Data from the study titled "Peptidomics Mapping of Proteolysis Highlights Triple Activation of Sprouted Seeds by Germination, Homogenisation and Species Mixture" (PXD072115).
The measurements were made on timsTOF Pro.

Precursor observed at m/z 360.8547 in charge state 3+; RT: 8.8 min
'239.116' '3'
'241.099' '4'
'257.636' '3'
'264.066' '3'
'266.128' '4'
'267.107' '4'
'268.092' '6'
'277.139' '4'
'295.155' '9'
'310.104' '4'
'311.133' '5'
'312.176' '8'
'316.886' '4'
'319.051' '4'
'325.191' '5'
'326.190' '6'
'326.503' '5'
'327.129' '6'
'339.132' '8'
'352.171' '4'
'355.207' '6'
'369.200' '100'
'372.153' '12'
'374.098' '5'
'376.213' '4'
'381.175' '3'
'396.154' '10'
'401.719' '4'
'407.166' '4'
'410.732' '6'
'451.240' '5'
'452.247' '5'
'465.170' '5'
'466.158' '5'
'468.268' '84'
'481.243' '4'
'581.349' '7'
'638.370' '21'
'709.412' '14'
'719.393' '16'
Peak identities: 312.18 = y2 | 369.20 = y3 | 468.27 = y4 | 581.35 = y5 | 638.37 = y6 | 709.41 = y7 | 355.21 = y7++ | 372.15 = b3 | 295.16 = y2-NH3 | 352.17 = y3-NH3 | 451.24 = y4-NH3 | 410.73 = y8-NH3++
Possible peptides: {"NEQAGIVGHR": 0.99}
PTMs: none | Monoisotopic mass: 1079.5472 Da | Intensity explained: 66% | Backbone bonds with an ion: 6 of 9 | Protein match: Late embryogenesis abundant protein D-34-like (LOC101515330, A0A1S2XYX3) | Protein positions: 68-77 | Taxon: Cicer arietinum | Observed mass: 1079.542 Da | Order not fixed by the main ion series: N1-Q3, H9-R10